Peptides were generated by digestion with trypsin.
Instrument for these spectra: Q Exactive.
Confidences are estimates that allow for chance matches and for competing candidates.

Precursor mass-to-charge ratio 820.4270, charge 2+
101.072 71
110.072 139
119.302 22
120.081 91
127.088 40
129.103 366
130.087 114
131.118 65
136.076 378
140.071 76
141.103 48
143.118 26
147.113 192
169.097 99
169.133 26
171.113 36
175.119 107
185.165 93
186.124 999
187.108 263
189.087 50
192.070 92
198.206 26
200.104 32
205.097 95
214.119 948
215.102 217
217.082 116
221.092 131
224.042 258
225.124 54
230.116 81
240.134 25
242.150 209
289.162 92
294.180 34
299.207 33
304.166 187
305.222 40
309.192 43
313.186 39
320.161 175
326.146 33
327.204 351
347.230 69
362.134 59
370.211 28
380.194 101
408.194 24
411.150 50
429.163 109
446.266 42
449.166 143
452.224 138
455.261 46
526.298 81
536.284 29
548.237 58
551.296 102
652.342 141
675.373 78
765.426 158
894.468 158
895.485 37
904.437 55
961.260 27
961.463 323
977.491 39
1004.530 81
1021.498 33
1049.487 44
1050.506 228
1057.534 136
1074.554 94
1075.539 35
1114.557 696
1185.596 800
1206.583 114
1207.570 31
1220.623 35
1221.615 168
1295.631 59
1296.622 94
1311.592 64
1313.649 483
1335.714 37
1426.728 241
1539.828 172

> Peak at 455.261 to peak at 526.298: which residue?
Gap 71.037: alanine (A), residue mass 71.037.

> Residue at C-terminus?
Arginine, i.e. R.

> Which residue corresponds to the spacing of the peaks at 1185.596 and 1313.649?
The peaks are 128.053 apart, matching glutamine (Q) with residue mass 128.059.

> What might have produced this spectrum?
NVLQAGYELTVYNR
Assignment confidence: 99%

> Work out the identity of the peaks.
y1 +R 175.119, y2 +N 289.162, y3 +Y 452.224, y4 +V 551.296, y5 +T 652.342, y6 +L 765.426, y7 +E 894.468, y8 +Y 1057.534, y9 +G 1114.557, y10 +A 1185.596, y11 +Q 1313.649, y12 +L 1426.728, b2 +NV 214.119, b3 +L 327.204, b4 +Q 455.261, b5 +A 526.298, y11-H2O 1295.631, y11-NH3 1296.622, b3-H2O 309.192, a2 186.124, a3 299.207, internal-QA 200.104, internal-GY 221.092, internal-LQ 242.150, internal-LQA 313.186, internal-LQAG 370.211, imm. Q 101.072, imm. Y 136.076

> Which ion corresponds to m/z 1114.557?
m/z 1114.557 is labelled y9, which refers to the last 9 residues (GYELTVYNR), charge 1+.